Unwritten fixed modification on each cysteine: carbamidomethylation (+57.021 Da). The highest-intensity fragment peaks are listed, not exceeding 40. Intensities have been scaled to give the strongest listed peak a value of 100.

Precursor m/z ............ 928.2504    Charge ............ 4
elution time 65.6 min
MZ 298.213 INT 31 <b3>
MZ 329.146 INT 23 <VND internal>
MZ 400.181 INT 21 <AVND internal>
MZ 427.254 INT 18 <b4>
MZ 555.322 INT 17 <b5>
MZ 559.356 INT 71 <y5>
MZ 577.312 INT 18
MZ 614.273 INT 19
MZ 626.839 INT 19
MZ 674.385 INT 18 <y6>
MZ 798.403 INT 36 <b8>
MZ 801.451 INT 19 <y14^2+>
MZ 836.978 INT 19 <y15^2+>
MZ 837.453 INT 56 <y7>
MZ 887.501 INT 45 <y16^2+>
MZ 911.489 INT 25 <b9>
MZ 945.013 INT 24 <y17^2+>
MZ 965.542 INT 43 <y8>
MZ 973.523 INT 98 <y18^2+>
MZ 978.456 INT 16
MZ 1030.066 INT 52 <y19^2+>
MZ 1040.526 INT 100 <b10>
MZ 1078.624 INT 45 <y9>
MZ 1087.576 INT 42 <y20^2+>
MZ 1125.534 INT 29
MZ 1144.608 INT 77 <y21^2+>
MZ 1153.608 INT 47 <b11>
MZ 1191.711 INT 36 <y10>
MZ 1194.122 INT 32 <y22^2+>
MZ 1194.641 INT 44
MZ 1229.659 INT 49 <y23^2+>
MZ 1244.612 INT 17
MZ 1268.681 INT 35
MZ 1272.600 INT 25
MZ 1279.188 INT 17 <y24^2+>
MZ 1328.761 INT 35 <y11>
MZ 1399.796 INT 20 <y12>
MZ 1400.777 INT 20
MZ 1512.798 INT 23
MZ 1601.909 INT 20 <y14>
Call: ALLEQGADIEIVAVNDLGDTATTAHLLKYDTILGR
Reliability: very strong
Modifications: none; Calculated monoisotopic mass: 3708.9574 Da; Intensity explained: 81%; Bond coverage: 25 of 34; Source protein: Type I glyceraldehyde-3-phosphate dehydrogenase (gap, A0ABY6I3E6); Position in protein: 20-54; Taxon: Streptomyces peucetius

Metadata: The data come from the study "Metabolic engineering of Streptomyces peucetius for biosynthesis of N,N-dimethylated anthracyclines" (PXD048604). The specimen is from Streptomyces peucetius subsp. caesius. Cleaved with trypsin. MS2 spectra: HCD, acquired on Q Exactive HF.